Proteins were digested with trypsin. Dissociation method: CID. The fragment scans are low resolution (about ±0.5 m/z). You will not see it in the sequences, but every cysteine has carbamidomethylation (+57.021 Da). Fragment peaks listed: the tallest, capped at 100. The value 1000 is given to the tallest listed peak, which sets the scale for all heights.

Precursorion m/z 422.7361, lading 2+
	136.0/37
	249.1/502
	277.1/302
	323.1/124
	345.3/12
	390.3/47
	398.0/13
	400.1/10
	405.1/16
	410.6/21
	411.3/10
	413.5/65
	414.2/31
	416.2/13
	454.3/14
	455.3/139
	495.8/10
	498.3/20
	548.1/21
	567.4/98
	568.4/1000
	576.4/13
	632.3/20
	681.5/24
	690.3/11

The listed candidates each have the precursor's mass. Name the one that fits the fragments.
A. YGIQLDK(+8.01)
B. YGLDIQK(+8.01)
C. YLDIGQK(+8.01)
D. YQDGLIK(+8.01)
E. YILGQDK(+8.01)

E; YILGQDK(+8.01). b and y ions matched in the spectrum: 2 for A, 2 for B, 4 for C, 3 for D and 7 for E.

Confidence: 0.99
Annotated peaks: 455.3 (y4); 568.4 (y5 +L); 681.5 (y6 +I); 277.1 (b2 +YI); 390.3 (b3 +L); 249.1 (a2)